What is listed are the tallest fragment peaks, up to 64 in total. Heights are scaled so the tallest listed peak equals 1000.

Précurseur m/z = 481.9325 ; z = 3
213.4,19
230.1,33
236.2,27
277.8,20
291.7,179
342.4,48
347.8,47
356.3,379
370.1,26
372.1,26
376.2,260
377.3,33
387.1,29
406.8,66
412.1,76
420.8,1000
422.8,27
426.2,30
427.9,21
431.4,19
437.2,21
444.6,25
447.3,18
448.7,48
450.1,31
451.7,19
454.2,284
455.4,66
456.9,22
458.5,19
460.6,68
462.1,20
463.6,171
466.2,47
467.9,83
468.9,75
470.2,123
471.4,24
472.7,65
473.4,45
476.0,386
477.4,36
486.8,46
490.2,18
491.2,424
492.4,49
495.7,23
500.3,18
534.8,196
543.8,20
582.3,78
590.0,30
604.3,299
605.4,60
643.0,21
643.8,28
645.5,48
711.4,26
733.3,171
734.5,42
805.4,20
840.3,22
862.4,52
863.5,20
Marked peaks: {"y1 +K(+229.16)": 376.2, "y2 +D": 491.2, "y3 +L": 604.3, "y4 +E": 733.3, "y5 +E": 862.4, "y6++ +Q": 495.7, "b2 +(+229.16)-SH": 454.2, "b3 +Q": 582.3, "b3++": 291.7, "b4 +E": 711.4, "b4++": 356.3, "b5 +E": 840.3, "b5++": 420.8, "b7++ +LD": 534.8, "a2": 426.2, "precursor-H2O+++": 476.0, "y1 iso1": 377.3, "b2 iso1": 455.4, "y2 iso1": 492.4, "y3 iso1": 605.4, "y5 iso1": 863.5}
Peptide candidates: {"(+229.16)-SHQEELDK(+229.16)": "very strong"}
Chemical formula: C56[13C]8H104N14[15N]2O21
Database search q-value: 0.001
Precursor neutral mass: 1442.776 Da
Residues whose order the peaks leave open: S1-H2

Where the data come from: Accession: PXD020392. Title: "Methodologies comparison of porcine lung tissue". In terms of species, the sample is from Sus scrofa domesticus. Experimental condition: material: lung tissue; tmt mix: control and hydrogen sulfide inhalation lung samples; fraction: fraction 4. Digestion enzyme: trypsin. Acquired on Orbitrap Fusion Lumos with CID. Fragment masses are of low resolution, good to about 0.5 m/z.